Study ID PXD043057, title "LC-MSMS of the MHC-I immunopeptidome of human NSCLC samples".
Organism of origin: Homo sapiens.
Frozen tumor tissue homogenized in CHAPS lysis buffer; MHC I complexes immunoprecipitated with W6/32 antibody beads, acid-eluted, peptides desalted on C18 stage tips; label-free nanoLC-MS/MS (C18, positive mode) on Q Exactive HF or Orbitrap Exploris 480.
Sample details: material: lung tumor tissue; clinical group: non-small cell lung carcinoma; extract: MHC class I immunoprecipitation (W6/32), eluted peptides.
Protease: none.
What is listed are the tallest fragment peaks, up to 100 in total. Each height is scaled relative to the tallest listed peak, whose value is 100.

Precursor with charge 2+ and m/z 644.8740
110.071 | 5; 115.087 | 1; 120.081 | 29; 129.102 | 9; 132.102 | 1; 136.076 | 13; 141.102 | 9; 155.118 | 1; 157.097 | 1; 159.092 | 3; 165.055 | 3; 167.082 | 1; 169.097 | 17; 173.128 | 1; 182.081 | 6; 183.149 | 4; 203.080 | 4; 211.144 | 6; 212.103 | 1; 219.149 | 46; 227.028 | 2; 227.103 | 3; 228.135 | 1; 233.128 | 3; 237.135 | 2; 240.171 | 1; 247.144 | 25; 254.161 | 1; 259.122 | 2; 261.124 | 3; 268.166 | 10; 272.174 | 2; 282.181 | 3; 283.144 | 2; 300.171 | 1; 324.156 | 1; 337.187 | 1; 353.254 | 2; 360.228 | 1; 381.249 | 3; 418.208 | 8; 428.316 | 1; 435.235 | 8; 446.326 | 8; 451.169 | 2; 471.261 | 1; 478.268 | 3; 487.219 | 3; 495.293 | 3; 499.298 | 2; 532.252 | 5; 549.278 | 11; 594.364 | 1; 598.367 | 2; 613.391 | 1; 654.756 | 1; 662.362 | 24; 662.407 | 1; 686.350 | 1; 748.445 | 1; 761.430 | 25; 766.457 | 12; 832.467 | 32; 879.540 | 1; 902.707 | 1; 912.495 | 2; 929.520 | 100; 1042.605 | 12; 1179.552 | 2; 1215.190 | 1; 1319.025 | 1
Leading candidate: FVLPAVLNPRY (secure)
PTMs: none
Chemical formula: C63H97N15O14
Theoretical neutral mass: 1287.7339 Da
Intensity explained: 80%
Backbone bonds with an ion: 8 of 10
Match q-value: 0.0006
From protein: von Willebrand factor A domain-containing protein 5A (VWA5A, O00534)
Species: Homo sapiens
Measured neutral mass: 1287.733 Da
Residues the ladder does not order: F1-V2, P9-R10
Assignments:
| m/z | ion |
|---|---|
| 182.081 | y1 +Y |
| 435.235 | y3 +PR |
| 549.278 | y4 +N |
| 662.362 | y5 +L |
| 761.430 | y6 +V |
| 832.467 | y7 +A |
| 929.520 | y8 +P |
| 1042.605 | y9 +L |
| 247.144 | b2 +FV |
| 360.228 | b3 +L |
| 418.208 | y3-NH3 |
| 532.252 | y4-NH3 |
| 912.495 | y8-NH3 |
| 219.149 | a2 |
| 141.102 | internal PA-CO |
| 169.097 | internal PA |
| 183.149 | internal LP-CO |
| 211.144 | internal LP |
| 212.103 | internal NP |
| 228.135 | internal LN |
| 254.161 | internal PR |
| 268.166 | internal PAV |
| 282.181 | internal LPA |
| 381.249 | internal VLPA |
| 495.293 | internal PAVLN |
| 120.081 | imm F |
| 136.076 | imm Y |